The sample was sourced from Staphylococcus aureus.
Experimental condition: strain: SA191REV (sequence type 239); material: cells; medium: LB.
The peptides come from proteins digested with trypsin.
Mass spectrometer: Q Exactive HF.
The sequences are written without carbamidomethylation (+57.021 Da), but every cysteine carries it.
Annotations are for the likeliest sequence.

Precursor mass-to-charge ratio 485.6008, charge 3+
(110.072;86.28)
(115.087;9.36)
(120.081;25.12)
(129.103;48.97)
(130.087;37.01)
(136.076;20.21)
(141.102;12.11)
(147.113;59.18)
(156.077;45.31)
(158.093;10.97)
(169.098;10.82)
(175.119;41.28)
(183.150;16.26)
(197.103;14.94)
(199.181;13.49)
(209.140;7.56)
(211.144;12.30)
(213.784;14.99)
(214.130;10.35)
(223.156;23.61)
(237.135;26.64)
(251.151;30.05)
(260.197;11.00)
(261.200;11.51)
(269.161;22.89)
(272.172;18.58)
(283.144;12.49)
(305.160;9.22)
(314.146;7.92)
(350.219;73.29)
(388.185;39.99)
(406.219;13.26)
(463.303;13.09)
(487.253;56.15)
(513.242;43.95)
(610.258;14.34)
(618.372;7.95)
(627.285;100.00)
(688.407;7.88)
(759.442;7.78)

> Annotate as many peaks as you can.
110.072: H immonium, 156.077: y1+, 197.103: b2-NH3+, 214.130: b2+, 251.151: y2-H2O+, 269.161: y2+, 314.146: b6++, 350.219: int(IVH), 406.219: y3+, 463.303: int(LIVH), 513.242: b5+, 610.258: b6-NH3+, 618.372: y5+, 627.285: b6+

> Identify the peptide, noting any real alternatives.
GRPSDNPLIVHIH (99%)

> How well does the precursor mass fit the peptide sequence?
That is an error of +1.1 ppm, since the calculated m/z is 485.6003.

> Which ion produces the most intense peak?
Peak at m/z 627.285, assigned b6+: the first 6 residues (GRPSDN), charge 1+.